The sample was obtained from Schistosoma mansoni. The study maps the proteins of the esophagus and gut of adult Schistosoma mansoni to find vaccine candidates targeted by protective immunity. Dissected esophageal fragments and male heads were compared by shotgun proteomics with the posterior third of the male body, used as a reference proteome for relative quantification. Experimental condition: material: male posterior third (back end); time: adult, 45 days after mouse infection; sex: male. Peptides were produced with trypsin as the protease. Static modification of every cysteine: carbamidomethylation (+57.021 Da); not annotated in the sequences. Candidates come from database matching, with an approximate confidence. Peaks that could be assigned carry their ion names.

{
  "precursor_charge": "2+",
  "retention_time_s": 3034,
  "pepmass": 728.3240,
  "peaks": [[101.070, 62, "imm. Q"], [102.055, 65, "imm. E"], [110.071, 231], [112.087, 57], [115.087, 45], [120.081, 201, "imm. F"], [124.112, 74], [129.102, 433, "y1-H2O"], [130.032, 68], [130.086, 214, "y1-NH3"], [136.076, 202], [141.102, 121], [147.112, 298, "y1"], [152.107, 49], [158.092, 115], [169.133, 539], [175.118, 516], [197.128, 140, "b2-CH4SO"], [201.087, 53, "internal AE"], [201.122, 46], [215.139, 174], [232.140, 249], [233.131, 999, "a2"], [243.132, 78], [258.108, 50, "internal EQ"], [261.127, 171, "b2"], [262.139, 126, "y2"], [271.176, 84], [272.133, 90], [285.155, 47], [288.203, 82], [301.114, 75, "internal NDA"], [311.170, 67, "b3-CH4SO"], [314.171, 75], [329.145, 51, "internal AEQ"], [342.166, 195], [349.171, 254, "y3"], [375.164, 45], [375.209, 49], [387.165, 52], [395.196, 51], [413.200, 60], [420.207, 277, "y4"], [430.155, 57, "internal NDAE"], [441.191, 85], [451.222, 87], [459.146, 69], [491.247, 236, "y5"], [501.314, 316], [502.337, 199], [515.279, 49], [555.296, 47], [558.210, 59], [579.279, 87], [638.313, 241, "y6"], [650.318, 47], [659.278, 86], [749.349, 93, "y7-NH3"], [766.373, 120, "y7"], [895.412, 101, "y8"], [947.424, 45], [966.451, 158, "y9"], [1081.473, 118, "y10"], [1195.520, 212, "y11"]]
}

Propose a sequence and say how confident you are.
  M(+15.99)INDAEQFAASDK, probability 99%

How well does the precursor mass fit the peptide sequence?
Calc. m/z 728.3247, error -0.9 ppm.